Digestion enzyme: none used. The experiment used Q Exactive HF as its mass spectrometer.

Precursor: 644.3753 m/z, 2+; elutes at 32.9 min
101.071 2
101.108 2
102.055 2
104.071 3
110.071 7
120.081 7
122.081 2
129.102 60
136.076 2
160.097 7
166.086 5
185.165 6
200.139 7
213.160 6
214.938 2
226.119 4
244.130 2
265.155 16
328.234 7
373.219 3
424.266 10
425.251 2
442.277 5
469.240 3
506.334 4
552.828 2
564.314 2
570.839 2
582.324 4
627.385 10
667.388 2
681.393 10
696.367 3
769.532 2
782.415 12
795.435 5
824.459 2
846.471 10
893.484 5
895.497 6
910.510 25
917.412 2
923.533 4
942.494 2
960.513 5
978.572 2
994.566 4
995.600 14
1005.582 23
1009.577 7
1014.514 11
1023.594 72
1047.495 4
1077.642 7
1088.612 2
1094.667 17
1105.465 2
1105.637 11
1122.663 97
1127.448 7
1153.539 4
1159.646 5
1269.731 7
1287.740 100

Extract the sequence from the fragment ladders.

At charge 2+, a precursor m/z of 644.3753 gives a neutral mass of 1286.736 Da.

y series (read from the C-terminus; start 19.018, water plus a proton):
y1 166.086: +147.068 = F
y2 265.155: +99.069 = V
y4 506.334: +241.179 = a gap (could be K + L/I, in either order)
y? 846.471: +340.137 = an unassigned stretch
y? 960.513: +114.042 = N
y? 1088.612: +128.099 = K
y? 1159.646: +71.034 = A
MH+ minus the last y ion: 128.10 = K

b ions read from the N-terminal end; the starting point is a proton (1.007):
b2 200.139: +199.132 = a gap (could be A + K, in either order)
b3 328.234: +128.095 = K
b4 442.277: +114.043 = N
b6 667.388: +225.111 = a gap (could be P + Q, in either order)
b7 782.415: +115.027 = D
b8 910.510: +128.095 = K
b9 1023.594: +113.084 = L/I
b10 1122.663: +99.069 = V
Last b ion to whole peptide (MH+, less water): 147.07 = F

Together the steps give KAKN<225.111>DKLVF, with each open stretch written as its mass. Leu and Ile weigh the same, so both are written L.

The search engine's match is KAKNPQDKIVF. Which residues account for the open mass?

225.111: PQ, 225.111 by calculation
Peptide mass: 1286.735 Da (calculated).

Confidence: secure
Annotated peaks:
imm(Q): 101.071
a1: 101.108
imm(F): 120.081
y1: 166.086
int. IV-CO: 185.165
b2: 200.139
int. IV: 213.160
int. PQ: 226.119
int. DK: 244.130
y2: 265.155
b3: 328.234
b4-H2O: 424.266
b4-NH3: 425.251
b4: 442.277
int. PQDK: 469.240
y4: 506.334
b10-H2O 2+: 552.828
int. PQDKI: 582.324
b6: 667.388
int. PQDKIV: 681.393
b7: 782.415
y7: 846.471
b8-NH3: 893.484
b8: 910.510
y8: 960.513
a9: 995.600
b9-H2O: 1005.582
b9: 1023.594
y9: 1088.612
a10: 1094.667
b10-NH3: 1105.637
b10: 1122.663
y10: 1159.646
precursor: 1287.740